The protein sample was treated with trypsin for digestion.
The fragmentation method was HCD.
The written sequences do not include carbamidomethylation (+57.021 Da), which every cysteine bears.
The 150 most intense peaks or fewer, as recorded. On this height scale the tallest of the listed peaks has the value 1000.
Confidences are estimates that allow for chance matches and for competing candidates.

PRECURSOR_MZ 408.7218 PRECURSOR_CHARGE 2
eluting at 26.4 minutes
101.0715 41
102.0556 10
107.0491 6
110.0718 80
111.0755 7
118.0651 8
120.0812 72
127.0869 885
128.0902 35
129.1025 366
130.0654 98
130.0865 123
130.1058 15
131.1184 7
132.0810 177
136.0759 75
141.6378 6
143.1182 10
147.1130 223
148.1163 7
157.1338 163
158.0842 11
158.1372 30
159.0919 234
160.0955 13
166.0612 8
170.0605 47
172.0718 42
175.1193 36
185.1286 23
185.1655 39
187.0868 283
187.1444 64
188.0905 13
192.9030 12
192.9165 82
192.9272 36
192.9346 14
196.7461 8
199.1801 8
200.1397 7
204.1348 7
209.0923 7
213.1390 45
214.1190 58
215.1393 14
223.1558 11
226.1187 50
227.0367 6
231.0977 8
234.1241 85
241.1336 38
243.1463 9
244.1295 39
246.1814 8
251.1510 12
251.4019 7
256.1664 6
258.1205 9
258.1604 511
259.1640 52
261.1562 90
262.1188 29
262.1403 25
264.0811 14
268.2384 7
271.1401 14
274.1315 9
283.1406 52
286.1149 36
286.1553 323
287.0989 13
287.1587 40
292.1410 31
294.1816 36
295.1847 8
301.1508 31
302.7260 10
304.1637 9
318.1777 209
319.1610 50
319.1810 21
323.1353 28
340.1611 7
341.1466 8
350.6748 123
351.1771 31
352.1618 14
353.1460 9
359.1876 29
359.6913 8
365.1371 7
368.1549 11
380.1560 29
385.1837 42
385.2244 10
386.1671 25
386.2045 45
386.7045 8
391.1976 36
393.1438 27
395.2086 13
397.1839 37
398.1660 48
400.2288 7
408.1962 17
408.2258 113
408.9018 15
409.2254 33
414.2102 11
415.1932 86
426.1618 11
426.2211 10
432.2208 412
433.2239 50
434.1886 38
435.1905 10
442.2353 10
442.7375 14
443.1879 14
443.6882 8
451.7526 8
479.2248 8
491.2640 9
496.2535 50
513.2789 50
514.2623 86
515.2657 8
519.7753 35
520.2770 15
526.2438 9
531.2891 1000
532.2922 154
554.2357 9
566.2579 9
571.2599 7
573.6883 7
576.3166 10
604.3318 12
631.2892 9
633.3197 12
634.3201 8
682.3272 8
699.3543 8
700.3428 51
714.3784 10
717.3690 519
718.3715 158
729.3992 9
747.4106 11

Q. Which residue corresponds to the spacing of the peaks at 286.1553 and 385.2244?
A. Peak-to-peak difference 99.0691; matches valine (V), residue mass 99.0684.

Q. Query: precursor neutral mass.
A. 815.429 Da, from (m/z − 1.00728) × 2.

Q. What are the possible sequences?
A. VWVNGNK
Match confidence: 0.99

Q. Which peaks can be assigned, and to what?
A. y(1) at 147.1130 | y(2) at 261.1562 | y(3) at 318.1777 | y(4) at 432.2208 | y(5) at 531.2891 | y(6) at 717.3690 | y(6)++ at 359.1876 | b(2) at 286.1553 | b(3) at 385.2244 | y(1)-H2O at 129.1025 | y(1)-NH3 at 130.0865 | y(2)-H2O at 243.1463 | y(2)-NH3 at 244.1295 | y(3)-NH3 at 301.1508 | y(4)-H2O at 414.2102 | y(4)-NH3 at 415.1932 | y(5)-NH3 at 514.2623 | y(6)-NH3 at 700.3428 | y(6)-NH3++ at 350.6748 | a(2) at 258.1604 | int(NG) at 172.0718 | int(VN) at 214.1190 | int(VNG) at 271.1401 | int(NGN) at 286.1149 | int(VNGN) at 385.1837 | immonium W at 159.0919 | y(1)-H2O 13C at 130.1058 | y(1) 13C at 148.1163 | immonium W 13C at 160.0955 | a(2) 13C at 259.1640 | b(2) 13C at 287.1587 | y(3) 13C at 319.1810 | y(6)-NH3++ 13C at 351.1771 | y(6)++ 13C at 359.6913 | y(4) 13C at 433.2239 | y(5)-NH3 13C at 515.2657 | y(5) 13C at 532.2922 | y(6) 13C at 718.3715